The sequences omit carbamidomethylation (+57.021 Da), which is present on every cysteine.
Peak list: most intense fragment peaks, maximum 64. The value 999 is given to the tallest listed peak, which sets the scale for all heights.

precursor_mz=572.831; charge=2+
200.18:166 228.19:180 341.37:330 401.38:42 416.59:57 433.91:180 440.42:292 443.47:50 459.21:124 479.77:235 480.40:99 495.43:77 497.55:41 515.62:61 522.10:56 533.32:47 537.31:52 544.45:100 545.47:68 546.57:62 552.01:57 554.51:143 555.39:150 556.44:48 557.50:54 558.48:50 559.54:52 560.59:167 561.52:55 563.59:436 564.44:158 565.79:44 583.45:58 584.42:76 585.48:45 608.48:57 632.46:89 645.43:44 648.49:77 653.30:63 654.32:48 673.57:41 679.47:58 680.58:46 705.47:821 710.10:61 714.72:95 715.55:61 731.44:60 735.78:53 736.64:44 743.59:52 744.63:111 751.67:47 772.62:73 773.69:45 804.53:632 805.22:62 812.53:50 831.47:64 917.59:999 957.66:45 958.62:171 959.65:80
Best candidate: NILVGDSLSVK (very high)
PTMs: none
Formula: C50H89N13O17
Calculated mass: 1143.6499 Da
Intensity explained: 54%
Bond coverage: 6 of 10
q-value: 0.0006
Interpreted peaks: y9+ 917.59, y7+ 705.47, y8+ 804.53, p-H2O++ 563.59, b3+ 341.37, b4+ 440.42, b2+ 228.19, a2+ 200.18, y9++ 459.21, b5-NH3+ 480.40, y6+ 648.49, a6+ 584.42, b8+ 812.53, y5+ 533.32

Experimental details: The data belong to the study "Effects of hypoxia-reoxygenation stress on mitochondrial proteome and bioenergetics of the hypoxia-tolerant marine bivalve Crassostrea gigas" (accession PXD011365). The sample under study is from Magallana gigas. Sample conditions: material: gill mitochondria; extract: phosphoprotein-enriched mitochondrial proteins. The enzyme used for digestion was trypsin. Fragments were measured at unit resolution, so match them within 0.5 m/z.